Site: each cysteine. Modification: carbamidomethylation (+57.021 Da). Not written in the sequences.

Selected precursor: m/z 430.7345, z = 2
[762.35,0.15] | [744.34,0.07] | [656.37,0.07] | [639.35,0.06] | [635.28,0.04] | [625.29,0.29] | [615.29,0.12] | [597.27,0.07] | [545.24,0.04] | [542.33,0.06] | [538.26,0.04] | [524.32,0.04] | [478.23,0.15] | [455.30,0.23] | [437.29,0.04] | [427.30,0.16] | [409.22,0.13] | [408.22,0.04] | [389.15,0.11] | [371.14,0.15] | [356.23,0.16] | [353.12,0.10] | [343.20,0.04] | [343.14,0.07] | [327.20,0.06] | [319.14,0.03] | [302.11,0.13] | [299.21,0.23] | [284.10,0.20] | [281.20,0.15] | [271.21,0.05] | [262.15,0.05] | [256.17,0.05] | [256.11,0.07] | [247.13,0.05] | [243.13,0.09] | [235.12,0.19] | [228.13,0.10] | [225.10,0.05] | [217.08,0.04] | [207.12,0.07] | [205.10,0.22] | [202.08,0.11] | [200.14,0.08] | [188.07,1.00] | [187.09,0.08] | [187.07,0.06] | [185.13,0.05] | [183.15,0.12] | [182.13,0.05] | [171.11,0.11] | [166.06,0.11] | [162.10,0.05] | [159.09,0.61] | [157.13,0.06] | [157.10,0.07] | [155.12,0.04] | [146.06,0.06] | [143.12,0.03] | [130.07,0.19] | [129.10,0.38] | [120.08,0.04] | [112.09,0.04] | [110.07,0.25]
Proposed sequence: KAVGVSNW
Estimated confidence: 0.99
PTMs: none
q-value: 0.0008
Measured neutral mass: 859.454 Da
Cleavage: one end was not made by the enzyme
Interpreted peaks:
159.09,Imm-W
182.13,b2-18
187.09,y1-18
200.14,b2
205.10,y1
228.13,int. AVG
256.17,int. VGV
271.21,a3
281.20,b3-18
299.21,b3
302.11,y2-17
319.14,y2
327.20,int. AVGV
343.20,int. VGVS
356.23,b4
389.15,y3-17
427.30,a5
437.29,b5-18
455.30,b5
524.32,b6-18
542.33,b6
545.24,y5-17
639.35,b7-17
656.37,b7

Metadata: The sample was prepared from Caenorhabditis elegans. Experimental condition: strain: syp-4::ha(ie29); gfp::cosa-1(meIs8); genotype: HA-tagged SYP-4, GFP-tagged COSA-1; material: meiotic nuclei from germline; time: young adult (48 hours after L1); medium: peptone-enriched nematode growth medium with E. coli OP50; treatment: bait: anti-HA antibody (SYP-4::HA); extract: anti-HA immunoprecipitation, in-gel digestion. The digesting enzyme was chymotrypsin.